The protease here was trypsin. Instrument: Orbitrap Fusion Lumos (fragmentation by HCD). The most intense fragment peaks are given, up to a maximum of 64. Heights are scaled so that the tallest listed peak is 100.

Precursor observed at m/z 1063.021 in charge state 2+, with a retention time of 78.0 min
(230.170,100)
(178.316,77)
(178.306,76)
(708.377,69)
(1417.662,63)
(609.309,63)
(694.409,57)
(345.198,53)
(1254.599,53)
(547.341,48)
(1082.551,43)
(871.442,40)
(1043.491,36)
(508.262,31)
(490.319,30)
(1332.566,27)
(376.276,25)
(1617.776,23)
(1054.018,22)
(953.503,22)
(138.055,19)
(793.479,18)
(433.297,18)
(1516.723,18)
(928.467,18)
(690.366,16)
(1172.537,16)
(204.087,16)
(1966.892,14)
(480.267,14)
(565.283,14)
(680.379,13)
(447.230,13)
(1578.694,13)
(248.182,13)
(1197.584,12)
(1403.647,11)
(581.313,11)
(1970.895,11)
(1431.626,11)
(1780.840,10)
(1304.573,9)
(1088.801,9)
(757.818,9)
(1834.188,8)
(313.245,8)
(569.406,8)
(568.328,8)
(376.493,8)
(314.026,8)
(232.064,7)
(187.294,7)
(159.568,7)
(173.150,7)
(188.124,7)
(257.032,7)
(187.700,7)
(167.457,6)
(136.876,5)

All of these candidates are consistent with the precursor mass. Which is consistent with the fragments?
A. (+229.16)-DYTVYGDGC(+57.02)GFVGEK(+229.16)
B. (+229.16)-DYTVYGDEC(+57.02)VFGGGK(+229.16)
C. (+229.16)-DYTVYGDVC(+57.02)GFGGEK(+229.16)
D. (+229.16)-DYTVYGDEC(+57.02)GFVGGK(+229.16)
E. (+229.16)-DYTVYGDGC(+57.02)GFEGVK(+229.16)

Best fit: B

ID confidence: 0.99
Marked peaks: whole tag (230.170), b1 (345.198), y1 (376.276), y2 (433.297), a2 (480.267), y3 (490.319), b2 (508.262), y4 (547.341), a3 (581.313), b3 (609.309), a4 (680.379), b4-H2O (690.366), y5 (694.409), b4 (708.377), y6 (793.479), b5 (871.442), b6 (928.467), y7 (953.503), b7 (1043.491), precursor-H2O(2+) (1054.018), y8 (1082.551), b8 (1172.537), y9 (1197.584), y10 (1254.599), a9 (1304.573), b9 (1332.566), y11 (1417.662), b10 (1431.626), y12 (1516.723), b11 (1578.694), y13 (1617.776), y14 (1780.840)